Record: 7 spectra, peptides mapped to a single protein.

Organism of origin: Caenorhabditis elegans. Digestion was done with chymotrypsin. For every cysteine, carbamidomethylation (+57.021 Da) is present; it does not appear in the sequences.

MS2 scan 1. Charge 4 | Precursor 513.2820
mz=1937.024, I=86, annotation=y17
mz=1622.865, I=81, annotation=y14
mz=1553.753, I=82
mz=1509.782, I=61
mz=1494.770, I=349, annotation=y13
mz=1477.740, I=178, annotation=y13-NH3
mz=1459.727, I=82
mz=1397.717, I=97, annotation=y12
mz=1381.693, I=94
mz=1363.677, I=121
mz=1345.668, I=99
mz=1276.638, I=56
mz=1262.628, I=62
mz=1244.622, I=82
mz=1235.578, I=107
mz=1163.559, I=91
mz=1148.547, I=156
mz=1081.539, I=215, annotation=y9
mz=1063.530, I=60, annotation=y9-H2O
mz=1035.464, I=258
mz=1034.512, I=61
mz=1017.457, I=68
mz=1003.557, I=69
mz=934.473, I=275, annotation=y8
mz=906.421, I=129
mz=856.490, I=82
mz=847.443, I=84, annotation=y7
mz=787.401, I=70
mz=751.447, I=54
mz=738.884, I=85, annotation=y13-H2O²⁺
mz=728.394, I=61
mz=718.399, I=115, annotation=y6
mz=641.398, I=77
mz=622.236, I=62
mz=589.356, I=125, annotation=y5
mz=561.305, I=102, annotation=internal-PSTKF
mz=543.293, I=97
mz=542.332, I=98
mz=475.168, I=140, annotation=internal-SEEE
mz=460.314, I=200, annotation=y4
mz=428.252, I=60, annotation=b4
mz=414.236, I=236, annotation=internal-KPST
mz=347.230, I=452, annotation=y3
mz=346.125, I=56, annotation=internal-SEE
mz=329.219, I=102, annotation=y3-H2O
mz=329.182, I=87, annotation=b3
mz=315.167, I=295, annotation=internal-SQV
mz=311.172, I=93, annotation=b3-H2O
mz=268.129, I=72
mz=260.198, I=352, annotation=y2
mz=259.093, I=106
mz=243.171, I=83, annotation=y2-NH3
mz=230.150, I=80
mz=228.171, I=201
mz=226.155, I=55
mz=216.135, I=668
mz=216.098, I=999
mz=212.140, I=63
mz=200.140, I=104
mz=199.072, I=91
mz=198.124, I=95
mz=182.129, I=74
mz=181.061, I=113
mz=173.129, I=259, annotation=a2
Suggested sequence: LSQVKPSTKFSEEEISKL
Estimated probability: 0.99

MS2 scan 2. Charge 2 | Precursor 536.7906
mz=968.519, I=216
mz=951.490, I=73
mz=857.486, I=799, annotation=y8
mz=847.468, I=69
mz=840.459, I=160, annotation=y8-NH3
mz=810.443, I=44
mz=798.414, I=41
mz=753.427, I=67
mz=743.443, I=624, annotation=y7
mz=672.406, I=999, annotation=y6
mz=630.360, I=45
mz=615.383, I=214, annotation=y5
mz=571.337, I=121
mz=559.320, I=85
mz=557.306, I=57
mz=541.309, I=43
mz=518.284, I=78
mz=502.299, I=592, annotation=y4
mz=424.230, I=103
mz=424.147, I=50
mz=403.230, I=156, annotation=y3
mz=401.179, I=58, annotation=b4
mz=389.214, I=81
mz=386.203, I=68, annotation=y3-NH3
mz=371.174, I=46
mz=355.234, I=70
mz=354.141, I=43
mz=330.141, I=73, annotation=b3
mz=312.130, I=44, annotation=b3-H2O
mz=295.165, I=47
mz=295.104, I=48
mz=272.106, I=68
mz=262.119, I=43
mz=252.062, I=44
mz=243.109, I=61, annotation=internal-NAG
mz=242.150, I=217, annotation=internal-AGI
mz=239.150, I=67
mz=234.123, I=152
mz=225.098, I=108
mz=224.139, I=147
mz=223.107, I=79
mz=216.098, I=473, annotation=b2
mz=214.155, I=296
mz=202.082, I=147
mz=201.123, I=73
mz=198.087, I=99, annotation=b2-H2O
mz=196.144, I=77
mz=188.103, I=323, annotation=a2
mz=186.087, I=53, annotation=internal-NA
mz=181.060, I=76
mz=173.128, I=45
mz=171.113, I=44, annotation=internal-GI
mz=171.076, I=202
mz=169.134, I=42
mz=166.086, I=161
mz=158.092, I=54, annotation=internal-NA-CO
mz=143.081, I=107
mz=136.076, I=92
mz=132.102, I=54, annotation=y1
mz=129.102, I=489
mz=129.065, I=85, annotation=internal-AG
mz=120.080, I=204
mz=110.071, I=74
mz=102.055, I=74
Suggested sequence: NTNAGIVRDL
Estimated probability: 0.99

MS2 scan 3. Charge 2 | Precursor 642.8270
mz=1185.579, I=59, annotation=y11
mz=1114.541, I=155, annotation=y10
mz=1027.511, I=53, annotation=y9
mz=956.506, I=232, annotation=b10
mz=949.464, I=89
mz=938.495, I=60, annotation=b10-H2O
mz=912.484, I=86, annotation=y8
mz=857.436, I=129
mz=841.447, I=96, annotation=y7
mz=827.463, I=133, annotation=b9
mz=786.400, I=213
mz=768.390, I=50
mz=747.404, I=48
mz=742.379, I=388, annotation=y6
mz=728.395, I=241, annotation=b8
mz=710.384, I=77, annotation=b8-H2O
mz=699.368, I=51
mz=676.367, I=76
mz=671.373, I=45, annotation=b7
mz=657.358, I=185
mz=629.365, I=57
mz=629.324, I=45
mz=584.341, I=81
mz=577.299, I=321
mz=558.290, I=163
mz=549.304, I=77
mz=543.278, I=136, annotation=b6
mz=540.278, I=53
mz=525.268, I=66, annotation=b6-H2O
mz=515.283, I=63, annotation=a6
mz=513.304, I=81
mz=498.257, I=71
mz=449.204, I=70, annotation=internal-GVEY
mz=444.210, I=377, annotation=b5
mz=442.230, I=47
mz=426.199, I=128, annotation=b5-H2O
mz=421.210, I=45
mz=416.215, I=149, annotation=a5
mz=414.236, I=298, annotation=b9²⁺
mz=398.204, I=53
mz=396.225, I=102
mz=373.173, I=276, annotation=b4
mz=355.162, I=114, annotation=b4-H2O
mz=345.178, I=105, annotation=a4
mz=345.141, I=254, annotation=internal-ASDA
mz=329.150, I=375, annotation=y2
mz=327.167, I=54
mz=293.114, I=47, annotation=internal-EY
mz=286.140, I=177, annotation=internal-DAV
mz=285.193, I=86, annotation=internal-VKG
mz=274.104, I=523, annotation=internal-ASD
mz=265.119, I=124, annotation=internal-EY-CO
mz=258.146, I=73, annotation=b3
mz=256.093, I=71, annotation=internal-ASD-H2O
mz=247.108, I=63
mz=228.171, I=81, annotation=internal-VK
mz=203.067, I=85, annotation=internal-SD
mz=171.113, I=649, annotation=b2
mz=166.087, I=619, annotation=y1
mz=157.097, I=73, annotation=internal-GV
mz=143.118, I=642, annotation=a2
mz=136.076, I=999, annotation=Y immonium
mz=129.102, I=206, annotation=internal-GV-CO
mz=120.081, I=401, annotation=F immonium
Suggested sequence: VASDAVKGVEYF
Estimated probability: 0.99

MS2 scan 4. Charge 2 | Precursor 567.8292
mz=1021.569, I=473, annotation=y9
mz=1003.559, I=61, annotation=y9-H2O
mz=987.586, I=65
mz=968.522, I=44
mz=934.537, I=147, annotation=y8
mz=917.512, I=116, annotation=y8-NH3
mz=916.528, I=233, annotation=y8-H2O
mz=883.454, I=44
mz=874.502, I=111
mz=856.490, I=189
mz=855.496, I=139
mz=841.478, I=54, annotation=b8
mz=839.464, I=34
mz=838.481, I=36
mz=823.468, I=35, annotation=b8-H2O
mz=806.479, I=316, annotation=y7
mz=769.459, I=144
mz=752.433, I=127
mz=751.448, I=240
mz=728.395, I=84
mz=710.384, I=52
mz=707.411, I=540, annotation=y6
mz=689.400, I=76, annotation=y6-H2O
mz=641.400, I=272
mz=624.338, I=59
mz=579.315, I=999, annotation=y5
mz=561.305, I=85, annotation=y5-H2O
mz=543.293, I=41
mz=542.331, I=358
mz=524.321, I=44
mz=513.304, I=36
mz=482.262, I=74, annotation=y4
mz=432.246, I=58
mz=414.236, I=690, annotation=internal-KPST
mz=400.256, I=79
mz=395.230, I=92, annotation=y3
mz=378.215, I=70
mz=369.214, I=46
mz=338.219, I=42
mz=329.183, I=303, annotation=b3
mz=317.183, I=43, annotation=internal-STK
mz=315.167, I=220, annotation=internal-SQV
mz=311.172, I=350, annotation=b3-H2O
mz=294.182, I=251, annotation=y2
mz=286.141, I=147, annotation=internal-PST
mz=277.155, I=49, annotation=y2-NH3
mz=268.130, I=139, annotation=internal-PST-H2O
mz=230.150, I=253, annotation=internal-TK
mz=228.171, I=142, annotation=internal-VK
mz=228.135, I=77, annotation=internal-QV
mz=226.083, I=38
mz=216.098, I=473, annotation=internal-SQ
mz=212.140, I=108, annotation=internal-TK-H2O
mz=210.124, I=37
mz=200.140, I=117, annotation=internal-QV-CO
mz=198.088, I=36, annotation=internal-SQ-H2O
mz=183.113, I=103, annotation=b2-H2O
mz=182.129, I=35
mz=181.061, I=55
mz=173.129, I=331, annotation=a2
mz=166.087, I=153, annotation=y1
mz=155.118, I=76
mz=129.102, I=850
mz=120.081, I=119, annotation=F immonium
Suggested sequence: LSQVKPSTKF
Estimated probability: 0.99

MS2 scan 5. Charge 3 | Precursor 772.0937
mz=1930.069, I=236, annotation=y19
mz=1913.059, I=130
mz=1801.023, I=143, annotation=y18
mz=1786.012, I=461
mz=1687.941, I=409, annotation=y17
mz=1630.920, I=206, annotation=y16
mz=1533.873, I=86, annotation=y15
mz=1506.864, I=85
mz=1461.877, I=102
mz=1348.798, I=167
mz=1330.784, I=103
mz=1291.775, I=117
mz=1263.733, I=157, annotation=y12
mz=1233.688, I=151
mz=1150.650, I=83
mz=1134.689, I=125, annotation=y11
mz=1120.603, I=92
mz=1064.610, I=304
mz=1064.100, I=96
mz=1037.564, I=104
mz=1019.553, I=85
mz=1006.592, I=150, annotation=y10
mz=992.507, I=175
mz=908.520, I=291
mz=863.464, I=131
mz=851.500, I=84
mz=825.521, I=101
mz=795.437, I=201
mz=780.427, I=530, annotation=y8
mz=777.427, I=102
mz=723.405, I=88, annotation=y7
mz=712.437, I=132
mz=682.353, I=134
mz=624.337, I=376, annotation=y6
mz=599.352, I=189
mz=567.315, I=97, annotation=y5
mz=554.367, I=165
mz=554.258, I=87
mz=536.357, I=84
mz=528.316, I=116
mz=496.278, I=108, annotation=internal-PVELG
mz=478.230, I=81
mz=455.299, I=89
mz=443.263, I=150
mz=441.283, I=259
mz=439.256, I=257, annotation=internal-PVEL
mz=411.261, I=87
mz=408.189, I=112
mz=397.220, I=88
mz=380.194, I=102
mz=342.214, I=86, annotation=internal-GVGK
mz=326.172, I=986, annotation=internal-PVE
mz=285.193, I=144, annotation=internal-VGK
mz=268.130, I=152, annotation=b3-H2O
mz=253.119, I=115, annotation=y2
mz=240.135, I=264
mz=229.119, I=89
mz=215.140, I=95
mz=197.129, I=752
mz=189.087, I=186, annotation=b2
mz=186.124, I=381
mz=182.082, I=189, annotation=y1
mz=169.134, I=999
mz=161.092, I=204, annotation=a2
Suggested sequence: STPVELGPNGVEKILGVGKVSAY
Estimated probability: 0.99

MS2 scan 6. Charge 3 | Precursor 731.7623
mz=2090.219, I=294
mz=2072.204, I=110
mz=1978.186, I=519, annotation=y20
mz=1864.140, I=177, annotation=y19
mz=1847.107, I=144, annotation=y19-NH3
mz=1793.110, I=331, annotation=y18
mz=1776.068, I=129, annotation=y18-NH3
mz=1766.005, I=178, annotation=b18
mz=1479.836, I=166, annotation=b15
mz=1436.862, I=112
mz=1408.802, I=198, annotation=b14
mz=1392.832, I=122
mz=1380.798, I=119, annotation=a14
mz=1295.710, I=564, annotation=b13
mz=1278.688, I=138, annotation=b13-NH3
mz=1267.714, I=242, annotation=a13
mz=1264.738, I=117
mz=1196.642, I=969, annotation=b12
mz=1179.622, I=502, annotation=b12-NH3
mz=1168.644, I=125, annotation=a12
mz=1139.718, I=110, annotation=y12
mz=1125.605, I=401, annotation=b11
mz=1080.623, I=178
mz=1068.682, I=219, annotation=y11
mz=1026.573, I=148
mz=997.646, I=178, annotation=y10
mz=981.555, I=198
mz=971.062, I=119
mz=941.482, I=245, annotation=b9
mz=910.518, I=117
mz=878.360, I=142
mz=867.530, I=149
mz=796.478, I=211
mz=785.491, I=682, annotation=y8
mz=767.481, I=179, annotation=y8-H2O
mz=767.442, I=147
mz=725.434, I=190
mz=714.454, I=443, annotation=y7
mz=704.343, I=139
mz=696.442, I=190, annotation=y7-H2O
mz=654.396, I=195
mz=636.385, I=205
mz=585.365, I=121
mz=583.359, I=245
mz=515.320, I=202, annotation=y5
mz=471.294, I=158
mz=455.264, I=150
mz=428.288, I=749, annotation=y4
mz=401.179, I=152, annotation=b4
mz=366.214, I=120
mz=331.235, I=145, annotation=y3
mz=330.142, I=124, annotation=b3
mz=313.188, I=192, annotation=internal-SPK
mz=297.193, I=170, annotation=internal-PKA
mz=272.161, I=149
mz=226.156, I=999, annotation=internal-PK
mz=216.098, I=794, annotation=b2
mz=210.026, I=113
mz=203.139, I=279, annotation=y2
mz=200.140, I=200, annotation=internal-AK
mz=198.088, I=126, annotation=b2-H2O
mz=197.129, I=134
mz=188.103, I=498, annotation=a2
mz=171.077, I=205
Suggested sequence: NTNAGIVRDLAAVIAKASPKAL
Estimated probability: 0.99

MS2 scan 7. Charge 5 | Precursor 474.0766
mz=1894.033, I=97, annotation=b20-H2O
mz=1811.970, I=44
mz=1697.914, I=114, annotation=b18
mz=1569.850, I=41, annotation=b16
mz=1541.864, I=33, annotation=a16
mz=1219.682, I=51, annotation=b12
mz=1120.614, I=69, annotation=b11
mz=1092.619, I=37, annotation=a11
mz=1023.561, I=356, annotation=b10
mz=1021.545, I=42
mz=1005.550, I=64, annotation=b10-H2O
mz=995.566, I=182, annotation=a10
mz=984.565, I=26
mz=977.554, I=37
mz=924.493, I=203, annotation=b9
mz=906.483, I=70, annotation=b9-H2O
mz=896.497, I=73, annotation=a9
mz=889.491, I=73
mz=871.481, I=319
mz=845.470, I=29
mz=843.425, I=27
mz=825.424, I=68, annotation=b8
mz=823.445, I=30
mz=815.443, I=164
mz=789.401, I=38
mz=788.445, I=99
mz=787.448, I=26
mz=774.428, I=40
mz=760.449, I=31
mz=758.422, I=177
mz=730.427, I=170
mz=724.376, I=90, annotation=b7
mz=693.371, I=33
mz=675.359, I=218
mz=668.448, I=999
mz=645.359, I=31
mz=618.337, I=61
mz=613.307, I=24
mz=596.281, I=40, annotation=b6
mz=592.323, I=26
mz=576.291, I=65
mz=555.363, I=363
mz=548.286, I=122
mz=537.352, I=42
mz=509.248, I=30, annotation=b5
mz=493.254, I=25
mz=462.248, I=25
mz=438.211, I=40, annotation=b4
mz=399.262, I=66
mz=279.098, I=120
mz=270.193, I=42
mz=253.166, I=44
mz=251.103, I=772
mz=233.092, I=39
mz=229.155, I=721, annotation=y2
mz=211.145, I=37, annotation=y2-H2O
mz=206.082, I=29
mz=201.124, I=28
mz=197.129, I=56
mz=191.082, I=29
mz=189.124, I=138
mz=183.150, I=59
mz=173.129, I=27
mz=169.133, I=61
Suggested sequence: KGHDASKTVVPVVGGHAGITIIPL
Estimated probability: 0.99

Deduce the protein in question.
Malate dehydrogenase, mitochondrial (mdh-2, O02640).

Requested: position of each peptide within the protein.
NTNAGIVRDL (119-128), NTNAGIVRDLAAVIAKASPKAL (119-140), KGHDASKTVVPVVGGHAGITIIPL (189-212), LSQVKPSTKF (213-222), LSQVKPSTKFSEEEISKL (213-230), VASDAVKGVEYF (281-292), STPVELGPNGVEKILGVGKVSAY (293-315).

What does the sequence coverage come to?
Coverage: 99 of 341 residues, 29%.